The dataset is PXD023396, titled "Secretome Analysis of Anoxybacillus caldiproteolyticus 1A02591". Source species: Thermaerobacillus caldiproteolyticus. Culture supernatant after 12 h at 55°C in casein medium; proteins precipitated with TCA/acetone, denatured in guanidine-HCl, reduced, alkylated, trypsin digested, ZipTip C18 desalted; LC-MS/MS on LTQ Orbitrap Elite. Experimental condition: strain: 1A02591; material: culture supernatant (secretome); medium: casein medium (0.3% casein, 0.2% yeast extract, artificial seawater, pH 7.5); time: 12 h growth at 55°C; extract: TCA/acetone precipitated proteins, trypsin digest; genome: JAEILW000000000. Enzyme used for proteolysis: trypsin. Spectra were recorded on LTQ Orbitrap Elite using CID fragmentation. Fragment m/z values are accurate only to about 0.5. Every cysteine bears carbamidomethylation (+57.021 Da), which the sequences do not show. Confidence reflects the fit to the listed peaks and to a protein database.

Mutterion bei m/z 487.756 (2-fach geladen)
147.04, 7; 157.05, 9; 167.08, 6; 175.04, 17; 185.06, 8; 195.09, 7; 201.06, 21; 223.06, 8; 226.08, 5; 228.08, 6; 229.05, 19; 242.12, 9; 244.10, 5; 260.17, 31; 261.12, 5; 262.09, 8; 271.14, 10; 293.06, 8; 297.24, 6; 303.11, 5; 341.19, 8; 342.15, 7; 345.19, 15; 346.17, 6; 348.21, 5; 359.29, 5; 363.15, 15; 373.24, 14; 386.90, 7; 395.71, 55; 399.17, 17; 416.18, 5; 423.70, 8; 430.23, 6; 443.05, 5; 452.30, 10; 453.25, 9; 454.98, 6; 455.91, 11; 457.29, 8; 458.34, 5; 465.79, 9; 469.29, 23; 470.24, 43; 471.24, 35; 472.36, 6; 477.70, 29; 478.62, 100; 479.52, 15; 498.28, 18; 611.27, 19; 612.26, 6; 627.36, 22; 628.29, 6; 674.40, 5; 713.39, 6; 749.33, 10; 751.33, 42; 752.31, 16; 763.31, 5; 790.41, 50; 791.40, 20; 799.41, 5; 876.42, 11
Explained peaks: precursor-H2O++ 478.62 | y6++ 395.71 | y6+ 790.41 | y5+ 627.36 | y6+ isotope 791.40 | y4+ 498.28 | y3+ 399.17 | y1+ 175.04 | y7++ 452.30 | a2+ or y1-H2O+ 157.05 | b2+ 185.06 | y2+ 262.09 | b2-H2O+ 167.08 | y5+ isotope 628.29 | b6+ 713.39 | y2-H2O+ 244.10 | b3+ 348.21
Best match: AIYEVHSR (0.99)
Mods: none
Monoisotopic mass: 973.4981 Da
Matched intensity: 39%
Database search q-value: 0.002
Protein match: 23S rRNA (Cytosine1962-C5)-methyltransferase (HNR31_001531, A0A7V9Z660)
Protein's organism: Thermaerobacillus caldiproteolyticus
Termini: one end was not made by the enzyme